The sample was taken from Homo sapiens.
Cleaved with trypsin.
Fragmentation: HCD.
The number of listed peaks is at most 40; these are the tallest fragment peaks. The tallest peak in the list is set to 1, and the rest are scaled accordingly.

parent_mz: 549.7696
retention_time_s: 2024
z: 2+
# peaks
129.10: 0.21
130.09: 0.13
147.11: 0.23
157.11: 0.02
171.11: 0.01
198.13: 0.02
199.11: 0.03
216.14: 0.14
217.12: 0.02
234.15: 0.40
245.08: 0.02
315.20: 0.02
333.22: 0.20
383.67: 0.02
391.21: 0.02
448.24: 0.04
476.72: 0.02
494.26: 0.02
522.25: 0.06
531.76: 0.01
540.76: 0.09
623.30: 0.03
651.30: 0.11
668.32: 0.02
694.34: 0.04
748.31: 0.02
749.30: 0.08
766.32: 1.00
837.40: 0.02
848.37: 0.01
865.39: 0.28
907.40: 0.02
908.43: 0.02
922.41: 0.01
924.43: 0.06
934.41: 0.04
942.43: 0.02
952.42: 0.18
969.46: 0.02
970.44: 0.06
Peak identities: y1 at 147.11; y2 at 234.15; y3 at 333.22; y4 at 448.24; y8 at 942.43; b3 at 391.21; b4 at 522.25; b5 at 651.30; b6 at 766.32; b6^2+ at 383.67; b7 at 865.39; b8 at 952.42; b8^2+ at 476.72; y1-H2O at 129.10; y1-NH3 at 130.09; y2-H2O at 216.14; y2-NH3 at 217.12; y3-H2O at 315.20; b6-H2O at 748.31; b6-NH3 at 749.30; b7-NH3 at 848.37; b8-H2O at 934.41; a4 at 494.26; a5 at 623.30; a7 at 837.40; a8 at 924.43; p-H2O^2+ at 540.76; internal ED at 245.08
Proposed sequence: RFSMEDVSK (99%)
Calculated monoisotopic mass: 1097.5175 Da | Intensity explained: 93% | Organism: Homo sapiens | Neutral mass: 1097.525 Da | Stretches of unproven order: F2-S3